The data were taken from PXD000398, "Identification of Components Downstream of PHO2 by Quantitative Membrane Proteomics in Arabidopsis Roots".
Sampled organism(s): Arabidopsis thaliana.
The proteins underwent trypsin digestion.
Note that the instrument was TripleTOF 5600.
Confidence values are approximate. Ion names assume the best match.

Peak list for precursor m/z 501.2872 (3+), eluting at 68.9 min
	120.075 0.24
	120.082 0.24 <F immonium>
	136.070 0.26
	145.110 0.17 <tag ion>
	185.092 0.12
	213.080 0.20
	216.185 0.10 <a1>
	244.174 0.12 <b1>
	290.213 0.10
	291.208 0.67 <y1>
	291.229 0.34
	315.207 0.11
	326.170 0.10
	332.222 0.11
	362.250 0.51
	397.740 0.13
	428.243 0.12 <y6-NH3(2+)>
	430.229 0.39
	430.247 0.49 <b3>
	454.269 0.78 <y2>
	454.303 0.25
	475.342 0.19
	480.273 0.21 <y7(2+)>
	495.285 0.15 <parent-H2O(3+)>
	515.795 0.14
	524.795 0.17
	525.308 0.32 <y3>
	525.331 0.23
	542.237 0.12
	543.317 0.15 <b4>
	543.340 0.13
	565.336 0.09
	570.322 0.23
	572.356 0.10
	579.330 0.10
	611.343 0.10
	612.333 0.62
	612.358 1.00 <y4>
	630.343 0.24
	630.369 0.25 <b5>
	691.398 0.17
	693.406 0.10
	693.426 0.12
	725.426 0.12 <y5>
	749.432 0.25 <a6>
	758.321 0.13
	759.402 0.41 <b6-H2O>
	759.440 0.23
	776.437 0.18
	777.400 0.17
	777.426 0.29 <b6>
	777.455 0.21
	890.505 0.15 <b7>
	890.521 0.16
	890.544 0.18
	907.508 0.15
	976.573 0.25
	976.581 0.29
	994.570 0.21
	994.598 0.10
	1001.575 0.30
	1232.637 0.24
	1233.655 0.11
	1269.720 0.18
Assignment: [iTRAQ4plex]-VADLSFLSAYK[iTRAQ4plex] (0.50) or [iTRAQ4plex]-VADISFLSAYK[iTRAQ4plex] (0.50)
Leucine and isoleucine cannot be told apart here.
Neutral mass: 1500.840 Da